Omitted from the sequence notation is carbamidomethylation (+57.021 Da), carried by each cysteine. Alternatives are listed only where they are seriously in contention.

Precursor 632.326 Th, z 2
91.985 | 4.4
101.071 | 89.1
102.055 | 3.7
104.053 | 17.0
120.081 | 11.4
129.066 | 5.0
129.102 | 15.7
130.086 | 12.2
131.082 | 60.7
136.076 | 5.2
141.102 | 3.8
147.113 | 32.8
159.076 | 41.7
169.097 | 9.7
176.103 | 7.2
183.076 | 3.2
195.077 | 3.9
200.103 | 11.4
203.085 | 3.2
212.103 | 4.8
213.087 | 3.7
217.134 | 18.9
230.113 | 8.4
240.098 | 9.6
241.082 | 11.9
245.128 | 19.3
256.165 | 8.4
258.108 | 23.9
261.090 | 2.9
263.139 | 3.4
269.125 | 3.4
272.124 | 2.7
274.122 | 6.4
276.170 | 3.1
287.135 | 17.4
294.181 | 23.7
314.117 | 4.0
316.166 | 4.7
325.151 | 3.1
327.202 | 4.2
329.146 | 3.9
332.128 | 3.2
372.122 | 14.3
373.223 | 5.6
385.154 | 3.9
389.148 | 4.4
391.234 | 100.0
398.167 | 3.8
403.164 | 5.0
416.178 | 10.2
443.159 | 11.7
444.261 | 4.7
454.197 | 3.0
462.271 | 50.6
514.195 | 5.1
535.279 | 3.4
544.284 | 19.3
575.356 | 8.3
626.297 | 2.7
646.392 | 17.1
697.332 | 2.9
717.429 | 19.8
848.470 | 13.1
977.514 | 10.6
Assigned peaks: 147.11 [y(1)] | 294.18 [y(2)] | 391.23 [y(3)] | 462.27 [y(4)] | 575.36 [y(5)] | 646.39 [y(6)] | 717.43 [y(7)] | 848.47 [y(8)] | 977.51 [y(9)] | 159.08 [b(2)] | 287.14 [b(3)] | 416.18 [b(4)] | 129.10 [y(1)-H2O] | 130.09 [y(1)-NH3] | 276.17 [y(2)-H2O] | 373.22 [y(3)-H2O] | 444.26 [y(4)-H2O] | 544.28 [y(10)-H2O++] | 269.13 [b(3)-H2O] | 398.17 [b(4)-H2O] | 131.08 [a(2)] | 141.10 [AP-CO internal] | 169.10 [AP internal] | 200.10 [AQ internal] | 203.09 [MA internal] | 217.13 [PF-CO internal] | 230.11 [QE-CO internal] | 240.10 [QE-H2O internal] | 245.13 [PF internal] | 256.17 [AAI internal] | 258.11 [QE internal] | 261.09 [EM internal] | 274.12 [MAA internal] | 314.12 [EMA-H2O internal] | 316.17 [APF internal] | 327.20 [AAIA internal] | 329.15 [AQE internal] | 332.13 [EMA internal] | 389.15 [QEM internal] | 403.16 [EMAA internal] | 101.07 [imm. Q] | 102.06 [imm. E] | 104.05 [imm. M] | 120.08 [imm. F]
Matches:
  SAQEMAAIAPFK | 99%
PTMs: none
Molecular formula: C56H90N14O17S
Matched intensity: 88%
Backbone bonds with an ion: 10 of 11
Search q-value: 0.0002
Source protein: Glucose-6-phosphate isomerase (pgi, A0AAW4B3J3)
Protein positions: 451-462

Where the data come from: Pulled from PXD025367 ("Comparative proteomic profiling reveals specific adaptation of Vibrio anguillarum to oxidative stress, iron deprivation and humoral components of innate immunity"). In terms of species, the sample is from Vibrio anguillarum. Proteins were cut into peptides with trypsin. Fragment spectra were generated by HCD and measured on Q Exactive.